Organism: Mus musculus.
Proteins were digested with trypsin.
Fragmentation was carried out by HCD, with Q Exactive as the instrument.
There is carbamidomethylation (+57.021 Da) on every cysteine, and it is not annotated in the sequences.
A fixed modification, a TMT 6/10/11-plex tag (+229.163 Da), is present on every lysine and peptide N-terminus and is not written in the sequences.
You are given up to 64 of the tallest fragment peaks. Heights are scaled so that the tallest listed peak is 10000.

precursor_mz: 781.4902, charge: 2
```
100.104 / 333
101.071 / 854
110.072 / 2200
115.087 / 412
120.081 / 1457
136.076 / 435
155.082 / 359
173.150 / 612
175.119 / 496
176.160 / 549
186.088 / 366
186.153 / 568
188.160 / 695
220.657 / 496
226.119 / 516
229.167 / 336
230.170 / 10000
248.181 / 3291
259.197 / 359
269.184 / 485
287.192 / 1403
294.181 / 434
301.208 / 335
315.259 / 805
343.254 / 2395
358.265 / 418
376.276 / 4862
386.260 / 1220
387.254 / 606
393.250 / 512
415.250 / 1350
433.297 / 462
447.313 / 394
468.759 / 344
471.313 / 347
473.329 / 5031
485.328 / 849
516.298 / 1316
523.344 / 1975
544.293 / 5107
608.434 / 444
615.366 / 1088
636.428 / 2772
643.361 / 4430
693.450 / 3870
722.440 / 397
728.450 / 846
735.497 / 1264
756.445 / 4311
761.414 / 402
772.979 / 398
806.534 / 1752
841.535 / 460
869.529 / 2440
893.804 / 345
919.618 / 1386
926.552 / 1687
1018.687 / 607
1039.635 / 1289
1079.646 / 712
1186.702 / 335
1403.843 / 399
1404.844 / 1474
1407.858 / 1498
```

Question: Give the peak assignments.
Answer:
101.071	Q immonium
120.081	F immonium
230.170	whole tag
259.197	a1
287.192	b1
358.265	y1-H2O
376.276	y1
387.254	a2
415.250	b2
516.298	a3
523.344	y2
544.293	b3
615.366	a4
636.428	y3
643.361	b4
693.450	y4
728.450	a5
756.445	b5
772.979	prec-NH3(2+)
806.534	y5
841.535	a6
869.529	b6
919.618	y6
926.552	b7
1018.687	y7
1039.635	b8
1186.702	b9

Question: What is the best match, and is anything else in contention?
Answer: GQEVLIGLFK
Estimated confidence: 0.99

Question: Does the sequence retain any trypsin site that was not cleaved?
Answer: It has none.

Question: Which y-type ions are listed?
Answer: y1, y2, y3, y4, y5, y6 and y7.

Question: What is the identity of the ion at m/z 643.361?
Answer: The peak at m/z 643.361 is the ion b4, which here means the first 4 residues (GQEV), charge 1+.